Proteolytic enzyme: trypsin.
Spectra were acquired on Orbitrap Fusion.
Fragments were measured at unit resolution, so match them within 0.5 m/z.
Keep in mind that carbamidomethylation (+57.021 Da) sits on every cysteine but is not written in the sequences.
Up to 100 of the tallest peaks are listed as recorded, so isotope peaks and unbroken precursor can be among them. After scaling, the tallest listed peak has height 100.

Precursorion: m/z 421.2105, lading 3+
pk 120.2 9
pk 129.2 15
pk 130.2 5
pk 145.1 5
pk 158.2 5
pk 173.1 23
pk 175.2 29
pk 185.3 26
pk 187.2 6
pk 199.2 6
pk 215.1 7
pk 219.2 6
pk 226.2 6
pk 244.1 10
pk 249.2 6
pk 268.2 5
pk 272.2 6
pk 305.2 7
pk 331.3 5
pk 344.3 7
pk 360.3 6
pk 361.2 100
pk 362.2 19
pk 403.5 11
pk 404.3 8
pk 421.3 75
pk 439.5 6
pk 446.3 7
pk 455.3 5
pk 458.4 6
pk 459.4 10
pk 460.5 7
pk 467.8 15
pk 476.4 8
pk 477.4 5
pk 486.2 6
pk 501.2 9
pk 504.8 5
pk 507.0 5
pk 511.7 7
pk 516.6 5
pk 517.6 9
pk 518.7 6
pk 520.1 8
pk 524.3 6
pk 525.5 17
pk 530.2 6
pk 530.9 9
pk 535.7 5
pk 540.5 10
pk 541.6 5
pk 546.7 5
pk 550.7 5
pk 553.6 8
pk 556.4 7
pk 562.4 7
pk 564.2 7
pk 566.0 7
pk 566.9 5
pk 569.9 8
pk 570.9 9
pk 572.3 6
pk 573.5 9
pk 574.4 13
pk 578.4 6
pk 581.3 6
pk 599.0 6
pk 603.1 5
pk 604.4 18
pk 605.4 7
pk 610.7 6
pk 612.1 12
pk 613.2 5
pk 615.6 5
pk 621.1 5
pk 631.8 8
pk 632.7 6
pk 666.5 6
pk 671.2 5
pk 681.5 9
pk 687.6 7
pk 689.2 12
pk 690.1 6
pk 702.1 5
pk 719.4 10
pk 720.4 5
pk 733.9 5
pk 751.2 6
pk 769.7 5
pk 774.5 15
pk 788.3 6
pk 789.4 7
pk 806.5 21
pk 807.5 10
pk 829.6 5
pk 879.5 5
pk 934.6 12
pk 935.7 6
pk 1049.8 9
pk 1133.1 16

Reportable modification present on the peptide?
No reportable modification.

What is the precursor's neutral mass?
The expression (m/z − 1.00728) × 3 evaluates to 1260.610 Da.

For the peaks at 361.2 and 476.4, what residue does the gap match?
Observed 115.2, residue mass 115.0, matched to aspartate (D).

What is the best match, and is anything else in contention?
IVDGASDKDWR [very high, 99%]

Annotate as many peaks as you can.
158.2 = y1-NH3, 175.2 = y1, 185.3 = a2, 272.2 = b6++, 360.3 = y5++, 361.2 = y2, 362.2 = y2 iso1, 439.5 = y7++, 467.8 = y8++, 476.4 = y3, 525.5 = y9++, 604.4 = y4, 605.4 = y4 iso1, 719.4 = y5, 720.4 = y5 iso1, 806.5 = y6, 807.5 = y6 iso1, 934.6 = y8, 935.7 = y8 iso1

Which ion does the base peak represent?
At m/z 361.2: y2, corresponding to the last 2 residues (WR), charge 1+.

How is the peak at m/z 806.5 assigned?
m/z 806.5 = y6; the last 6 residues (SDKDWR), charge 1+.